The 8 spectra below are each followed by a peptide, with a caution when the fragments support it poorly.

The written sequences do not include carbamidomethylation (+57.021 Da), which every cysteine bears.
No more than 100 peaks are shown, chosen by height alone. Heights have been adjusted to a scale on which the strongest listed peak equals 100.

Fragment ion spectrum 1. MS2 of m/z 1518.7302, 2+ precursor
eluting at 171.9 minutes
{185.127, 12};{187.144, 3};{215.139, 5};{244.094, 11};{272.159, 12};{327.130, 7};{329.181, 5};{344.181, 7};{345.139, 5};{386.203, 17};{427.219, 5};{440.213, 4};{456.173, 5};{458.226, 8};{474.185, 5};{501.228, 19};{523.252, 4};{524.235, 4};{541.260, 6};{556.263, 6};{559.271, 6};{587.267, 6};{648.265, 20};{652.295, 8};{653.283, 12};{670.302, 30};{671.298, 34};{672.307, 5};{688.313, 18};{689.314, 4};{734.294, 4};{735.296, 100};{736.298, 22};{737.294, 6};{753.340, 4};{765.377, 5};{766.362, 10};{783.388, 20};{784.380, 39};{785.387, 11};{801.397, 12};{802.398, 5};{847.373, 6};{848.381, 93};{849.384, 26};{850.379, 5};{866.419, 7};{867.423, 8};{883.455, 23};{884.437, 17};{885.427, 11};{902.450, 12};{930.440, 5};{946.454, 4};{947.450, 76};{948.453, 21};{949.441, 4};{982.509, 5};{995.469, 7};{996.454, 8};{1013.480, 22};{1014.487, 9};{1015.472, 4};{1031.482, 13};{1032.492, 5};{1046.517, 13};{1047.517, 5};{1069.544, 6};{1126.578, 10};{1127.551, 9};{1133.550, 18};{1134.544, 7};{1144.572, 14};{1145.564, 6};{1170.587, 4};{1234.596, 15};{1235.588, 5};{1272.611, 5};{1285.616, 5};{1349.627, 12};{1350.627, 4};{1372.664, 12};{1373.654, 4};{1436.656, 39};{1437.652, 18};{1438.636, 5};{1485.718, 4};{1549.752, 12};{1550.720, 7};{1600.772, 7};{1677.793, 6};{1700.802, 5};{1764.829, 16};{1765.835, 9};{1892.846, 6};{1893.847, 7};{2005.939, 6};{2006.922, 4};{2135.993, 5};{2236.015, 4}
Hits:
1. [Carbamyl]-NLFLRVDEIQ[Deamidated]SQLSDTDRGIAGMGDLE (prob. 0.65)
2. [Carbamyl]-N[Deamidated]LFLRVDEIQSQLSDTDRGIAGMGDLE (prob. 0.20)
Marked peaks (top candidate): 947.450 y18++, 1436.656 y14, 1437.652 y14 13C, 1133.550 y11, 1764.829 y17, 1234.596 y12, 1549.752 y15, 1349.627 y13, 766.362 y15-H2O++, 1126.578 b9-NH3, 1765.835 y17 13C, 995.469 y19-NH3++, 1134.544 y11 13C, 1677.793 y16, 2135.993 y20, 1350.627 y13 13C

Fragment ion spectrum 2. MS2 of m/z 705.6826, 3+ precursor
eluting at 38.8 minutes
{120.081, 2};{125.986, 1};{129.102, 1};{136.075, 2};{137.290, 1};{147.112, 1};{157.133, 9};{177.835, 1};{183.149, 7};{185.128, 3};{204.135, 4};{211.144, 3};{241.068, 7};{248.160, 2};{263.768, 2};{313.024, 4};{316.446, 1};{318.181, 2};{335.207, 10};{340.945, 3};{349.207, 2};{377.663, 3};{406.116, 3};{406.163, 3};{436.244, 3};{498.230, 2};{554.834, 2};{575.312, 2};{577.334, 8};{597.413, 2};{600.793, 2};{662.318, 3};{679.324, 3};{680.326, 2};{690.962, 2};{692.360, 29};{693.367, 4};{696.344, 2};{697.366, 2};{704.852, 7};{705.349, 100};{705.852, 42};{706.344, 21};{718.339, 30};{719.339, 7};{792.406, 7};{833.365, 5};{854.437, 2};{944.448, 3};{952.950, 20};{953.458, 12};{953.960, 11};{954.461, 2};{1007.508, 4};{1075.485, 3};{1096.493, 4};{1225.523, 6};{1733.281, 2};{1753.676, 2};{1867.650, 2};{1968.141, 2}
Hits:
1. LPPGQHLSDYSQLNESTTK (prob. 0.90)
Mods: none; Protein's organism: Homo sapiens; Order not fixed by the main ion series: L1-P2, P3-Q12, N14-S16
Marked peaks: 952.950 y17++, 953.458 y17++ 13C, 953.960 y17++ 13C2, 792.406 y7, 183.149 a2, 679.324 y6, 662.318 b12++, 211.144 b2, 680.326 y6 13C, 136.075 imm(Y), 349.207 y3, 954.461 y17++ 13C3, 248.160 y2, 129.102 y1-H2O, 147.112 y1

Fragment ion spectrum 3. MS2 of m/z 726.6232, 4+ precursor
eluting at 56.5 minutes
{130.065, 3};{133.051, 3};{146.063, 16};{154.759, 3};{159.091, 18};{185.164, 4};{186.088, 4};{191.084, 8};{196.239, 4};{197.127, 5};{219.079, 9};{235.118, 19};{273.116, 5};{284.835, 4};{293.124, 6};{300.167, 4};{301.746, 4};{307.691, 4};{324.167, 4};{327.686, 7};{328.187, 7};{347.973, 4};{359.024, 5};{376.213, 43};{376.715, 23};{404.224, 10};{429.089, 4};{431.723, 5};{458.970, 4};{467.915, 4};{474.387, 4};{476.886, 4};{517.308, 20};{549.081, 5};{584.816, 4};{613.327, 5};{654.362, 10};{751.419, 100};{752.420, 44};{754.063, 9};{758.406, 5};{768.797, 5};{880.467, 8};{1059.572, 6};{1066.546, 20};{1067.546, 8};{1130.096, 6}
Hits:
1. MSGQQLVEQSHVVLSTLWEPHITQR (prob. 0.90)
Mods: none; Protein's organism: Homo sapiens; Order not fixed by the main ion series: M1-S2, G3-L6, V7-L17, T23-R25
Marked peaks: 751.419 y6, 752.420 y6 13C, 376.213 y6++, 376.715 y6++ 13C, 517.308 y4, 1066.546 y8, 235.118 int. PH, 159.091 imm(W), 654.362 y5, 404.224 y3, 219.079 b2, 880.467 y7, 191.084 a2, 1067.546 y8 13C, 327.686 y5++, 1130.096 y19++, 273.116 int. SGQ, 186.088 int. GQ, 324.167 int. SHV, 300.167 int. LW

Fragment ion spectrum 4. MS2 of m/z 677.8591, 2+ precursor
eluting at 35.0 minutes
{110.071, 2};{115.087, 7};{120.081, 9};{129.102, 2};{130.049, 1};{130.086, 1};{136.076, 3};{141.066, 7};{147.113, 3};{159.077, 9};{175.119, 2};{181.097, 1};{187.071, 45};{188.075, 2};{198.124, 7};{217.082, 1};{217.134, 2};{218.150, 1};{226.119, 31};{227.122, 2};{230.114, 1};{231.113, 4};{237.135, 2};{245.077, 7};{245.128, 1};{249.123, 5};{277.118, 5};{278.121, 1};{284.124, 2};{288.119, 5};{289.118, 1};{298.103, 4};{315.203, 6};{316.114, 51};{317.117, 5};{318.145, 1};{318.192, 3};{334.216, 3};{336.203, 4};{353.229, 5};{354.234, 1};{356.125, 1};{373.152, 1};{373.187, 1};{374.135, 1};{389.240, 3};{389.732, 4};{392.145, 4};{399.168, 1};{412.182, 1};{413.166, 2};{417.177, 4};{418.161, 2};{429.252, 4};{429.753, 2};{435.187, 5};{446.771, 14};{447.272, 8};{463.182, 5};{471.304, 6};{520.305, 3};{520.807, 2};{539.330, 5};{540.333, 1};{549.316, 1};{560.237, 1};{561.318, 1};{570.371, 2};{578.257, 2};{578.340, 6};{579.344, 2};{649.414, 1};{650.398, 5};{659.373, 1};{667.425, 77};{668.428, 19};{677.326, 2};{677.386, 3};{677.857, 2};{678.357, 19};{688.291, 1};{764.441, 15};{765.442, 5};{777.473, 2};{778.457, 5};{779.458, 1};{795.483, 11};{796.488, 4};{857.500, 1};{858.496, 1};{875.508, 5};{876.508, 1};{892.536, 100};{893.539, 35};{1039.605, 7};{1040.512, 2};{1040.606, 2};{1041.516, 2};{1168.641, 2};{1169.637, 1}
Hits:
1. ADEFPQPVRPAK (prob. 0.99)
Mods: none; Protein's organism: Homo sapiens; Order not fixed by the main ion series: A1-D2
Marked peaks: 892.536 y8, 667.425 y6, 316.114 b3, 187.071 b2, 893.539 y8 13C, 226.119 int. PQ, 668.428 y6 13C, 446.771 y8++, 795.483 y7, 120.081 imm(F), 159.077 a2, 447.272 y8++ 13C, 198.124 int. PQ-CO, 245.077 int. DE, 1039.605 y9, 471.304 y4, 315.203 y3, 578.340 int. PQPVR, 249.123 int. EF-CO, 277.118 int. EF, 288.119 a3, 463.182 b4, 317.117 b3 13C, 353.229 int. PVR, 435.187 a4, 778.457 y7-NH3, 650.398 y6-NH3, 875.508 y8-NH3, 392.145 int. DEF, 298.103 b3-H2O, 796.488 y7 13C, 389.732 y7-NH3++, 520.305 y9++, 147.113 y1, 334.216 y6++, 217.134 int. FP-CO, 1168.641 y10, 1040.606 y9 13C, 520.807 y9++ 13C, 227.122 int. PQ 13C, 129.102 y1-H2O, 1040.512 b9, 188.075 b2 13C, 579.344 int. PQPVR 13C, 570.371 y5, 1041.516 b9 13C, 677.857 prec++, 876.508 y8-NH3 13C, 278.121 int. EF 13C, 245.128 int. FP, 374.135 int. DEF-H2O, 373.187 int. FPQ, 218.150 y2, 130.086 y1-NH3, 779.458 y7-NH3 13C, 1169.637 y10 13C, 217.082 int. DE-CO, 688.291 b6, 560.237 b5, 354.234 int. PVR 13C

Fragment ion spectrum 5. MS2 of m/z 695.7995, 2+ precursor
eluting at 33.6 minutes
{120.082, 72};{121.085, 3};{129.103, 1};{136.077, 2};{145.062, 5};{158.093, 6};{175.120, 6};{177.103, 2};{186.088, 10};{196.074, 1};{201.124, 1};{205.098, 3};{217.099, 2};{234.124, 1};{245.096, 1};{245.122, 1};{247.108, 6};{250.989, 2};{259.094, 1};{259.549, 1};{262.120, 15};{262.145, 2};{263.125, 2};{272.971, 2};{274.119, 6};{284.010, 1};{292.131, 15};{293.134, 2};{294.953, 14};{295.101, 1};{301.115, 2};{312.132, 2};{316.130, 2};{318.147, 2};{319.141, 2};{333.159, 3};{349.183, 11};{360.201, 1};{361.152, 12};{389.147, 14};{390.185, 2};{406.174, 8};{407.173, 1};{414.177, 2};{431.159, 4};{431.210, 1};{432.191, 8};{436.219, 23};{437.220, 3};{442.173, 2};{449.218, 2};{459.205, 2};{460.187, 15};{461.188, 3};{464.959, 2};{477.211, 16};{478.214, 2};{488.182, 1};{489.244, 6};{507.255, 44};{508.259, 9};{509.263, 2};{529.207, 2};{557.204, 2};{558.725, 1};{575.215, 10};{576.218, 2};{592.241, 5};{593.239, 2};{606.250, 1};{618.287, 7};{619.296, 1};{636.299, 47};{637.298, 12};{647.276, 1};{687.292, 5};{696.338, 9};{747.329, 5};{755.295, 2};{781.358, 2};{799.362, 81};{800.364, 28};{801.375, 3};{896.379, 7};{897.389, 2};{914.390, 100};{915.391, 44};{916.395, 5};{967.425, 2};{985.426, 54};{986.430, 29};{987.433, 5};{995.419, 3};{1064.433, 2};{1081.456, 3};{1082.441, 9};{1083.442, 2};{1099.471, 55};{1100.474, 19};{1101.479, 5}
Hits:
1. SGFNADYEASSSR (prob. 0.99)
Mods: none; Protein's organism: Homo sapiens; Order not fixed by the main ion series: S1-G2
Marked peaks: 914.390 y8, 799.362 y7, 120.082 imm(F), 1099.471 y10, 985.426 y9, 636.299 y6, 915.391 y8 13C, 507.255 y5, 986.430 y9 13C, 800.364 y7 13C, 436.219 y4, 1100.474 y10 13C, 477.211 b5, 460.187 b5-NH3, 262.120 int. FN, 292.131 b3, 389.147 b4-NH3, 637.298 y6 13C, 349.183 y3, 186.088 int. NA, 575.215 b6-NH3, 508.259 y5 13C, 1082.441 y10-NH3, 406.174 b4, 618.287 y6-H2O, 896.379 y8-H2O, 274.119 b3-H2O, 489.244 y5-H2O, 175.120 y1, 158.093 y1-NH3, 916.395 y8 13C2, 1101.479 y10 13C2, 987.433 y9 13C2, 687.292 prec-NH3++, 592.241 b6, 145.062 b2, 437.220 y4 13C, 205.098 int. GF, 1081.456 y10-H2O, 333.159 int. FNA, 461.188 b5-NH3 13C, 121.085 imm(F) 13C, 801.375 y7 13C2, 1083.442 y10-NH3 13C, 781.358 y7-H2O, 319.141 int. GFN, 967.425 y9-H2O, 459.205 b5-H2O, 897.389 y8-H2O 13C, 449.218 a5, 136.077 imm(Y), 301.115 int. NAD, 478.214 b5 13C, 593.239 b6 13C, 263.125 int. FN 13C, 509.263 y5 13C2, 293.134 b3 13C, 576.218 b6-NH3 13C, 177.103 int. GF-CO, 619.296 y6-H2O 13C, 407.173 b4 13C, 234.124 int. FN-CO

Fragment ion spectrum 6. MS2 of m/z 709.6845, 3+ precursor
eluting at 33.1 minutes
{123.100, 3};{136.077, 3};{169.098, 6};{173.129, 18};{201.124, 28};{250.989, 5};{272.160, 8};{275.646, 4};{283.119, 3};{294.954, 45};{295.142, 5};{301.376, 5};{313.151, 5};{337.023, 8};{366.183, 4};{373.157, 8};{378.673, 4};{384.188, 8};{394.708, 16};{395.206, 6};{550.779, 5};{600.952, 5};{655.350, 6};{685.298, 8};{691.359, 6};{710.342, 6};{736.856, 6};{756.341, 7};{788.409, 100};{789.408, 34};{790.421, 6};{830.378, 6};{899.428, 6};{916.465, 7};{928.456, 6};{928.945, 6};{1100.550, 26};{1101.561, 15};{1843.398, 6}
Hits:
1. TVAPASQPGM[Oxidation]APSQPGAYQPR (prob. 0.90)
Mods: oxidation on M10; Protein's organism: Homo sapiens; Order not fixed by the main ion series: T1-V2, P4-Q7, P8-A11, P12-S13, G16-R21
Marked peaks: 788.409 y7, 789.408 y7 13C, 201.124 b2, 1100.550 y10, 173.129 a2, 394.708 y7++, 1101.561 y10 13C, 384.188 int. PASQ, 373.157 int. PGM[Oxidation]A, 272.160 b3, 916.465 y8, 736.856 y14++, 655.350 b7, 899.428 y8-NH3, 691.359 y6, 928.456 y18++, 395.206 y7++ 13C, 169.098 int. AP, 550.779 y10++, 313.151 int. SQP, 295.142 int. SQP-H2O, 136.077 imm(Y)

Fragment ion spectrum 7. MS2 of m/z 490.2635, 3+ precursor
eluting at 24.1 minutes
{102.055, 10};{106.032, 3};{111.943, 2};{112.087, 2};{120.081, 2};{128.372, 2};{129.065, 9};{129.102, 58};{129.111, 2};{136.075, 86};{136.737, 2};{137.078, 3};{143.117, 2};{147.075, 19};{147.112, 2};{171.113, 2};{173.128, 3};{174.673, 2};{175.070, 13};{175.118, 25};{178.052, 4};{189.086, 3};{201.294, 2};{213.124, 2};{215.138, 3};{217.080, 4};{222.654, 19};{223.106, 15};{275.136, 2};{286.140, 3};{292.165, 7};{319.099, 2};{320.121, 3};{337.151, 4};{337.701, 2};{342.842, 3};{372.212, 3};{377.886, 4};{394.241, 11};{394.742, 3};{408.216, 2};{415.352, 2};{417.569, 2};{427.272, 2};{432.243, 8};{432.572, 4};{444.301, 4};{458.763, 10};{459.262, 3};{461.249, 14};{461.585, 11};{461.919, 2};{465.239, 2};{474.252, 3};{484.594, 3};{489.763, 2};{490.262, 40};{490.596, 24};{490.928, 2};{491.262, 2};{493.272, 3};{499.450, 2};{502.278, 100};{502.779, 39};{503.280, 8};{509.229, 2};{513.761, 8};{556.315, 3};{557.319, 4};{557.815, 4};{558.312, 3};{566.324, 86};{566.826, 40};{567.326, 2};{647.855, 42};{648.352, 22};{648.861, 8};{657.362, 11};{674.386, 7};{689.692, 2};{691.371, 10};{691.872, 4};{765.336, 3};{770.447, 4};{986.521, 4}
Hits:
1. SSYKSEITELRR (prob. 0.99)
Mods: none; Protein's organism: Homo sapiens; Order not fixed by the main ion series: T8-E9, L10-R11
Marked peaks: 502.278 y8++, 136.075 imm(Y), 566.324 y9++, 647.855 y10++, 566.826 y9++ 13C, 490.262 prec+++, 502.779 y8++ 13C, 175.118 y1, 490.596 prec+++ 13C, 648.352 y10++ 13C, 222.654 y3++, 147.075 a2, 461.249 y11+++, 175.070 b2, 461.585 y11+++ 13C, 394.241 y6++, 657.362 y5-NH3, 458.763 y7++, 102.055 imm(E), 691.371 y11++, 503.280 y8++ 13C2, 432.243 y10+++, 674.386 y5, 292.165 int. YK, 986.521 y8-NH3, 217.080 int. SE, 377.886 y9+++, 691.872 y11++ 13C, 770.447 y6-NH3, 557.815 y9-NH3++, 444.301 y3, 557.319 y9-H2O++, 556.315 y4-NH3, 459.262 y7++ 13C, 137.078 imm(Y) 13C, 320.121 b3-H2O, 189.086 int. SE-CO, 493.272 y8-H2O++, 394.742 y6++ 13C, 558.312 y9-NH3++ 13C, 215.138 int. IT, 337.701 y5++, 461.919 y11+++ 13C2, 129.111 imm(R), 490.928 prec+++ 13C2, 112.087 imm(R-NH3), 491.262 prec+++ 13C3, 567.326 y9++ 13C2, 427.272 y3-NH3

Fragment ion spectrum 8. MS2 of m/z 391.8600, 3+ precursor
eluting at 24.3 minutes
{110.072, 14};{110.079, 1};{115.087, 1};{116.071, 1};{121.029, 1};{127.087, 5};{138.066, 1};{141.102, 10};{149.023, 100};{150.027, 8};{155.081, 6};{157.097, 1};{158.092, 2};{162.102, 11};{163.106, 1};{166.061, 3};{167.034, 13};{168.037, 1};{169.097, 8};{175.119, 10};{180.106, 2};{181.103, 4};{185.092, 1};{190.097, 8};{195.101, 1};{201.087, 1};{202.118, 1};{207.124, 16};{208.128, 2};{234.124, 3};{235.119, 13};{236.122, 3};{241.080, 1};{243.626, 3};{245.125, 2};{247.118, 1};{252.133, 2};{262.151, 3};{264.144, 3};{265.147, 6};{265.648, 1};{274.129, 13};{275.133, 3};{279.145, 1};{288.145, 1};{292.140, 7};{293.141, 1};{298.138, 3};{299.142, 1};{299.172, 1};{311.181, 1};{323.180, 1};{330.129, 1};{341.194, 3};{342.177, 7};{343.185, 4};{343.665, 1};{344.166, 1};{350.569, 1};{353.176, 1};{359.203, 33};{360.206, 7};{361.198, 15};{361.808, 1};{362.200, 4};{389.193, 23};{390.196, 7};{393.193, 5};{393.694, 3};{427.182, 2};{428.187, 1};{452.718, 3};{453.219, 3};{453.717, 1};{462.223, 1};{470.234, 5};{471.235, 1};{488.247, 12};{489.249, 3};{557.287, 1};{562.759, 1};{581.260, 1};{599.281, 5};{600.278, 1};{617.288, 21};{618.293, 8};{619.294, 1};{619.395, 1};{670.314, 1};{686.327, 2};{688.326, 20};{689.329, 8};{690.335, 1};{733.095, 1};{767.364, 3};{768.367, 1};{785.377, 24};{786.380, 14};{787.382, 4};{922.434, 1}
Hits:
1. PGPHPAEEPSR (prob. 0.99)
Mods: none; Protein's organism: Homo sapiens; Order not fixed by the main ion series: P1-G2
Marked peaks: 359.203 y3, 785.377 y7, 389.193 b4, 617.288 y5, 688.326 y6, 207.124 int. PH-CO, 361.198 a4, 786.380 y7 13C, 110.072 imm(H), 235.119 int. PH, 488.247 y4, 141.102 int. PA-CO, 175.119 y1, 618.293 y5 13C, 689.329 y6 13C, 169.097 int. PA, 342.177 y3-NH3, 292.140 int. GPH, 390.196 b4 13C, 360.206 y3 13C, 155.081 b2, 599.281 y5-H2O, 470.234 y4-H2O, 127.087 a2, 787.382 y7 13C2, 362.200 a4 13C, 262.151 y2, 489.249 y4 13C, 298.138 int. PAE, 236.122 int. PH 13C, 453.219 y8-H2O++ 13C, 243.626 b5++, 341.194 y3-H2O, 452.718 y8-H2O++, 234.124 b3-H2O, 767.364 y7-H2O, 252.133 b3, 427.182 int. PAEE, 245.125 y2-NH3, 180.106 y3++, 686.327 b7, 208.128 int. PH-CO 13C, 158.092 y1-NH3, 471.235 y4-H2O 13C, 453.717 y8-H2O++ 13C2, 619.294 y5 13C2, 293.141 int. GPH 13C, 185.092 int. PS, 690.335 y6 13C2, 557.287 b6, 768.367 y7-H2O 13C, 343.665 b7++, 922.434 y8, 344.166 b7++ 13C, 330.129 int. AEE, 428.187 int. PAEE 13C, 670.314 y6-H2O, 279.145 b6++, 299.142 int. PAE 13C, 201.087 int. AE, 157.097 int. PS-CO, 195.101 b4++

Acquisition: Sample from Homo sapiens. Fragmentation = HCD.